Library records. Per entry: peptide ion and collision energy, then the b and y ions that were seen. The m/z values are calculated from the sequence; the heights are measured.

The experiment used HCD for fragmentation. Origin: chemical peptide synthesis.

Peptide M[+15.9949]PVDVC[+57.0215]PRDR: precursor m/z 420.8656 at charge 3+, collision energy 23
175.119 5 y(1)
245.095 5 b(2)
272.154 16 y(4)++
344.164 4 b(3)
352.169 40 y(5)++
401.703 41 y(6)++
459.217 39 y(7)++
508.751 62 y(8)++
543.739 2 b(9)++
557.277 100 y(9)++

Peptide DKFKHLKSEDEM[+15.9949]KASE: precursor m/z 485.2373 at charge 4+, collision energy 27
148.060 86 y(1)
235.092 38 y(2)
244.129 9 b(2)
260.150 6 b(4)++
291.134 13 y(5)++
328.679 9 b(5)++
355.655 10 y(6)++
371.873 7 b(9)+++
385.221 10 b(6)++
391.198 10 b(3)
410.216 46 b(10)+++
434.225 42 y(4)
449.269 13 b(7)++
453.230 54 b(11)+++
473.886 45 y(12)+++
502.242 15 b(12)+++
519.293 20 b(4)
544.940 13 b(13)+++
557.306 27 b(9)++
565.607 30 y(14)+++
568.619 30 b(14)+++
581.260 44 y(5)
585.253 3 y(10)++
597.630 100 b(15)+++
608.305 3 y(15)+++
614.820 52 b(10)++
641.795 17 y(11)++
679.341 28 b(11)++
710.325 23 y(12)++
752.859 13 b(12)++
769.436 6 b(6)

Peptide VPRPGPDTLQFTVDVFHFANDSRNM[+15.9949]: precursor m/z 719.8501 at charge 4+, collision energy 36
197.128 10 b(2)
353.230 14 b(3)
360.195 18 b(7)++
410.719 26 b(8)++
507.304 9 b(5)
523.229 61 y(4)
523.237 61 y(13)+++
531.291 15 b(10)++
554.235 28 y(9)++
677.304 13 y(11)++
719.383 82 b(7)
734.817 17 y(12)++
762.396 5 b(14)++
784.352 16 y(13)++
820.431 100 b(8)
823.336 48 y(7)
834.875 18 y(14)++
866.435 6 b(23)+++
904.449 5 b(24)+++
908.410 27 y(15)++
933.515 43 b(9)
970.405 54 y(8)
1061.574 27 b(10)
1107.464 33 y(9)
1254.532 18 y(10)
1353.600 6 y(11)

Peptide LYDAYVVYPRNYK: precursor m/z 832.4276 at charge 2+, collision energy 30
147.113 12 y(1)
277.155 21 b(2)
310.176 2 y(2)
392.182 51 b(3)
463.219 32 b(4)
601.322 3 y(9)++
626.282 12 b(5)
636.840 9 y(10)++
677.373 67 y(5)
694.354 10 y(11)++
725.350 16 b(6)
775.886 6 y(12)++
824.419 17 b(7)
840.436 68 y(6)
939.505 100 y(7)
1038.573 78 y(8)
1201.636 43 y(9)
1272.674 15 y(10)
1387.700 29 y(11)

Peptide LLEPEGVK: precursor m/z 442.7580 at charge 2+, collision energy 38
147.113 42 y(1)
227.175 35 b(2)
246.181 9 y(2)
265.153 5 y(5)++
303.203 46 y(3)
432.245 15 y(4)
529.298 100 y(5)
658.341 26 y(6)
771.425 22 y(7)

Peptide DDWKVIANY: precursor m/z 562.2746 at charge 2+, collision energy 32
182.081 100 y(1)
231.061 24 b(2)
296.124 24 y(2)
367.161 11 y(3)
417.140 21 b(3)
545.235 17 b(4)
644.304 70 b(5)
707.409 14 y(6)
757.388 31 b(6)
828.425 25 b(7)
893.488 10 y(7)
942.468 7 b(8)

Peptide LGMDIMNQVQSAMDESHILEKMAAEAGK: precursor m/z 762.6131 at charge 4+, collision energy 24
147.113 4 y(1)
171.113 17 b(2)
302.153 6 b(3)
417.180 38 b(4)
530.264 30 b(5)
546.288 4 y(6)
580.821 4 y(11)++
587.283 7 y(16)+++
610.962 5 y(17)+++
639.973 16 y(18)+++
649.350 13 y(12)++
661.305 24 b(6)
677.329 22 y(7)
682.659 22 y(19)+++
692.866 6 y(13)++
715.682 13 y(20)+++
757.388 35 y(14)++
758.368 100 y(21)+++
775.348 5 b(7)
796.383 54 y(22)+++
805.424 6 y(8)
814.901 29 y(15)++
834.721 10 b(22)+++
840.063 63 y(23)+++
877.757 25 y(24)+++
880.421 53 y(16)++
903.406 29 b(8)
915.940 27 y(17)++
959.456 71 y(18)++
959.780 10 y(26)+++
978.787 17 y(27)+++
1002.475 20 b(9)
1023.485 64 y(19)++
1073.019 15 y(20)++

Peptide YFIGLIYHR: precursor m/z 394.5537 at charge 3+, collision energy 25
156.593 1 y(2)++
175.119 14 y(1)
238.124 6 y(3)++
294.666 15 y(4)++
311.139 22 b(2)
312.178 20 y(2)
351.208 15 y(5)++
379.719 50 y(6)++
424.223 1 b(3)
436.261 59 y(7)++
475.241 84 y(3)
481.245 6 b(4)
509.795 17 y(8)++
588.325 54 y(4)
594.329 3 b(5)
701.409 15 y(5)
758.431 100 y(6)
871.515 3 y(7)

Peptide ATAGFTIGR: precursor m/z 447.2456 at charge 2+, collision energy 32
173.092 30 b(2)
175.119 10 y(1)
223.640 1 y(4)++
232.140 10 y(2)
297.174 2 y(5)++
301.151 3 b(4)
345.224 15 y(3)
361.203 1 y(7)++
446.272 43 y(4)
448.219 1 b(5)
593.341 24 y(5)
650.362 89 y(6)
721.399 100 y(7)
822.447 5 y(8)